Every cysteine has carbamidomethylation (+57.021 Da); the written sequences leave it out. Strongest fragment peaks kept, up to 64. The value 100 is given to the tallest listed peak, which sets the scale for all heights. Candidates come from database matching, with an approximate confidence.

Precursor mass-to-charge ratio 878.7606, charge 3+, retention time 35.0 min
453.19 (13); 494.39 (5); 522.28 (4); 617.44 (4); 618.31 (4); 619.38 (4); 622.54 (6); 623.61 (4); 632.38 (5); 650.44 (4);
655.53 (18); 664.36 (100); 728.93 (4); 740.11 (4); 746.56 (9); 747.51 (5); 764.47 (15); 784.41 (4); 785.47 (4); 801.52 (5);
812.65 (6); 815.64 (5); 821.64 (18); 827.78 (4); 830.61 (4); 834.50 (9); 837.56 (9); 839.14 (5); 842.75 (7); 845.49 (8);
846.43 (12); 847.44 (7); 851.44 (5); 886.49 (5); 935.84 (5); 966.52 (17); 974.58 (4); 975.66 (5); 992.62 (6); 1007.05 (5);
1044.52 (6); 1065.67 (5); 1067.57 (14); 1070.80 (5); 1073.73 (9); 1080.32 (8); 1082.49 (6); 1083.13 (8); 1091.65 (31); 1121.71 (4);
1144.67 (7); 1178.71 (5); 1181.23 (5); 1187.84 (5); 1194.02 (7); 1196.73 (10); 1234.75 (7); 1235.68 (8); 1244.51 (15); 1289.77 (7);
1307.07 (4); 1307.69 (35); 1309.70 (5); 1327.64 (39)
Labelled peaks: {"y4": 494.39, "y8": 966.52, "y9 +T": 1067.57, "y11 +PY": 1327.64, "y11^2": 664.36, "y12^2 +E": 728.93, "y15^2 +EEG": 886.49, "y19^2": 1091.65, "y21^2 +PI": 1196.73, "b4": 453.19, "b7 +PTI": 764.47, "b10 +VEE": 1121.71, "b11 +G": 1178.71, "b12 +E": 1307.69, "b14^2 +PY": 784.41, "b18^2": 1007.05, "b20^2 +QM(ox)": 1144.67, "y11-18^2": 655.53, "b8-18": 845.49, "b8-17": 846.43, "b9-18": 974.58, "b22-18^2": 1235.68, "b22^2 or y22-18^2": 1244.51}
Call: QNPIPTIVEEGEPYTTNEQM(ox)VTK (prob. 0.99)
Mods: oxidation on M20; Chemical formula: C113H180N28O42S; Intensity explained: 61%; Cleavages seen: 12 of 22; From protein: General secretion pathway protein D (gspD, Q1D9E0); Position in protein: 151-173; Neutral mass: 2633.260 Da; Stretches of unproven order: Q1-N2, P3-I4, P5-I7, P13-Y14, T16-E18, V21-K23

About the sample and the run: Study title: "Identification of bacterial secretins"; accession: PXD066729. Sample conditions: organism: Myxococcus xanthus; strain: DK1622; material: cell envelope. The digesting enzyme was trypsin. How were the spectra acquired? On LTQ Orbitrap Elite, using CID. The fragment scans are low resolution (about ±0.5 m/z).